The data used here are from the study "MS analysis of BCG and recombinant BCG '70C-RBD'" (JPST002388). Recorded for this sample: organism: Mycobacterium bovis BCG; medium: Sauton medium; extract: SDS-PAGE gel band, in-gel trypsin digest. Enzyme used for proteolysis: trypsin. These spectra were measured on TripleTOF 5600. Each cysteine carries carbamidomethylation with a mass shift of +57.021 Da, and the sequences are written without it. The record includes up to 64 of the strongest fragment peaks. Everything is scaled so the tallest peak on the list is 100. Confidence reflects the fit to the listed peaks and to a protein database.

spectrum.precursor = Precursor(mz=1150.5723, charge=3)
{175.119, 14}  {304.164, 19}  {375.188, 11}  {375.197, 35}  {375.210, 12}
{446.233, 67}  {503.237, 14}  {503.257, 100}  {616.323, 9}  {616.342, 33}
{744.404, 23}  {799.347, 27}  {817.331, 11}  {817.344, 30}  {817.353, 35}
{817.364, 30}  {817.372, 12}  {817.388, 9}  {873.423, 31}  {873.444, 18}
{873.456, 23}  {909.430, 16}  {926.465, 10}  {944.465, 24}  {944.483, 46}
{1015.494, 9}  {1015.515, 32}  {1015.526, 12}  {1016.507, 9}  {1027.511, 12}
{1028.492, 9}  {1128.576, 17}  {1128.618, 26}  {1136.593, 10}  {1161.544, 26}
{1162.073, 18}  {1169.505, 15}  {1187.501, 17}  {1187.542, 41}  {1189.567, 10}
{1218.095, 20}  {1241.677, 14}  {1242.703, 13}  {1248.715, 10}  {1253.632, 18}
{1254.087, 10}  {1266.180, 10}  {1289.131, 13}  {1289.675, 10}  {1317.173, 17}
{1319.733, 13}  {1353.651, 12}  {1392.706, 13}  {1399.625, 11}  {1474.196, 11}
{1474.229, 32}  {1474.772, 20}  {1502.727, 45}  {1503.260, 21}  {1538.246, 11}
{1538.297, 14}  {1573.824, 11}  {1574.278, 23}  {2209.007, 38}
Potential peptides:
  LQSEETEPLCPDPGIADTAAILLAAEQIGAAER [firm, 99%]
Elemental formula: C147H241N39O54S; Calculated mass: 3448.7032 Da; Intensity explained: 48%; Bond coverage: 16 of 32; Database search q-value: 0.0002; Precursor neutral mass: 3448.695 Da
Explained peaks:
{175.119, 14}[y(1)]  {304.164, 19}[y(2)]  {375.188, 11}[?]  {375.197, 35}[y(3)]  {375.210, 12}[?]
{446.233, 67}[y(4)]  {503.237, 14}[?]  {503.257, 100}[y(5)]  {616.323, 9}[?]  {616.342, 33}[y(6)]
{744.404, 23}[y(7)]  {799.347, 27}[b(7)-H2O]  {817.331, 11}[?]  {817.344, 30}[?]  {817.353, 35}[b(7)]
{817.364, 30}[?]  {817.372, 12}[?]  {817.388, 9}[?]  {873.423, 31}[?]  {873.444, 18}[y(8)]
{873.456, 23}[?]  {909.430, 16}[?]  {926.465, 10}[y(9)-H2O]  {944.465, 24}[?]  {944.483, 46}[y(9)]
{1015.494, 9}[?]  {1015.515, 32}[y(10)]  {1015.526, 12}[?]  {1016.507, 9}[y(10) iso1]  {1027.511, 12}[b(9)]
{1028.492, 9}[?]  {1128.576, 17}[?]  {1128.618, 26}[y(11)]  {1136.593, 10}[?]  {1161.544, 26}[?]
{1162.073, 18}[?]  {1169.505, 15}[b(10)-H2O]  {1187.501, 17}[?]  {1187.542, 41}[b(10)]  {1189.567, 10}[?]
{1218.095, 20}[?]  {1241.677, 14}[y(12)]  {1242.703, 13}[?]  {1248.715, 10}[?]  {1253.632, 18}[?]
{1254.087, 10}[?]  {1266.180, 10}[?]  {1289.131, 13}[?]  {1289.675, 10}[?]  {1317.173, 17}[y(26)^2]
{1319.733, 13}[?]  {1353.651, 12}[?]  {1392.706, 13}[?]  {1399.625, 11}[b(12)]  {1474.196, 11}[?]
{1474.229, 32}[?]  {1474.772, 20}[?]  {1502.727, 45}[?]  {1503.260, 21}[?]  {1538.246, 11}[?]
{1538.297, 14}[?]  {1573.824, 11}[?]  {1574.278, 23}[?]  {2209.007, 38}[b(21)]